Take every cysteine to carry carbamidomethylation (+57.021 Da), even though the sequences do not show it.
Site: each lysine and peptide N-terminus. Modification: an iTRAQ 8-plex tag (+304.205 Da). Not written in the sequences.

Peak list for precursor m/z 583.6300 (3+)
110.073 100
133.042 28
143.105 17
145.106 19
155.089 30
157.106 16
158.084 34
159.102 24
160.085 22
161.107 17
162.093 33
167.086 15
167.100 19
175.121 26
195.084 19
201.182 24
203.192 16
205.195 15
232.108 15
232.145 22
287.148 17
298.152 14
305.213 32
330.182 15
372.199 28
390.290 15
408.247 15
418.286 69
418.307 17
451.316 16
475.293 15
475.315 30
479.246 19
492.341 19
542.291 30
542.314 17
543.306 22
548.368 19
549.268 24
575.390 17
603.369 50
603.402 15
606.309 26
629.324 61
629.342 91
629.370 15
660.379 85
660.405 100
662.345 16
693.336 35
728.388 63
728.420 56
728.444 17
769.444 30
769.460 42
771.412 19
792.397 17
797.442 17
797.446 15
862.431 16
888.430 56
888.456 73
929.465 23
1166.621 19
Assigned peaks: 175.12 (y1), 232.15 (y2), 606.31 (y6), 693.34 (y7), 792.40 (y8), 475.32 (b2), 603.37 (b3), 660.41 (b4), 797.45 (b5), 479.25 (b6^2+), 372.20 (y4-64), 888.43 (y9-64), 575.39 (a3), 769.46 (a5), 110.07 (imm(H)), 133.04 (imm(C(cam))), 305.21 (tag ion)
Likeliest peptide: IGQGHCVSGIGM(ox)GR
Confidence: high
Modified residues: oxidation on M12
Formula: C64[13C]7H121N24[15N]O22S2
Calculated mass: 1747.8765 Da
Cleavages seen: 9 of 13
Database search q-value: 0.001
Source protein: Fibrillin 1 (FBN1, A0ABI7XLN5)
Residues: 2681-2694
Measured neutral mass: 1747.868 Da

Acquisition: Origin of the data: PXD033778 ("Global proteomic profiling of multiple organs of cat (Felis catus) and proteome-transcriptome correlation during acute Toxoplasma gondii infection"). Species of origin: Felis catus. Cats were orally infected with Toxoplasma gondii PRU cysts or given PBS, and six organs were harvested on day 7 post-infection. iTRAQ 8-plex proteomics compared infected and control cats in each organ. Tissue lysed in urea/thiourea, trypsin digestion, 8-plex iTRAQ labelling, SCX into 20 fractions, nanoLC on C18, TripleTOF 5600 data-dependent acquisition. Experimental condition: time: 7 days post-infection. Enzymatic digestion was performed using trypsin. Acquisition was done on TripleTOF 5600.